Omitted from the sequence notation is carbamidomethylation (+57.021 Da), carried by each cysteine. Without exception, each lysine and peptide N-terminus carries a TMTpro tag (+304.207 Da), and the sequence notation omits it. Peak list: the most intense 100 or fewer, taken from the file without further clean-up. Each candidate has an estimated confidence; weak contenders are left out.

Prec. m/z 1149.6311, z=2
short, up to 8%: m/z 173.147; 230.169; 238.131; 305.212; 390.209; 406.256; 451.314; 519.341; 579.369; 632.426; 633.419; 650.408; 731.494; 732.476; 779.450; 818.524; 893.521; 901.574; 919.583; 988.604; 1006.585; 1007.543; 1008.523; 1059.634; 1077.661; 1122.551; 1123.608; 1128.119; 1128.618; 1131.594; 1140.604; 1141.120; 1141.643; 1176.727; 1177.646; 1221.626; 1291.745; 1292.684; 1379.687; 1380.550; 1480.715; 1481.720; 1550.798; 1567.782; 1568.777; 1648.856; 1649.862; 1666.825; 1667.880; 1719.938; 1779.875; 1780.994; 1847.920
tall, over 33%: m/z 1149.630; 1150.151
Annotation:
y1 +K 451.314
y2 +Q 579.369
y3 +A 650.408
y4 +E 779.450
y6 +NN 1007.543
y7 +D 1122.551
y8 +V 1221.626
y9 +A 1292.684
y10 +S 1379.687
y11 +T 1480.715
y12 +S 1567.782
y13 +V 1666.825
b1 +T 406.256
b2 +L 519.341
b3 +L 632.426
b4 +V 731.494
b5 +S 818.524
b6 +T 919.583
b7 +S 1006.585
b8 +A 1077.661
b9 +V 1176.727
b10 +D 1291.745
b13 +NNE 1648.856
b14 +A 1719.938
b15 +Q 1847.920
b6-H2O 901.574
b7-H2O 988.604
b8-H2O 1059.634
precursor-NH3^2 1141.120
precursor^2 1149.630
intact tag 305.212
y11 iso1 1481.720
y12 iso1 1568.777
b13 iso1 1649.862
Matches: {"TLLVSTSAVDNNEAQK": "99%"}
Mods: only the fixed ones
Molecular formula: C86[13C]14H170N22[15N]4O34
Theoretical neutral mass: 2297.2724 Da
Precursor error: -10.8 ppm
Protein's organism: Homo sapiens

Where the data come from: Species in the dataset: Homo sapiens and Bos taurus. Conditions of this sample: strain: Expi293; material: cell line tryptic peptides; treatment: Tris quench. Digestion was done with trypsin. Measured on Orbitrap Ascend (HCD).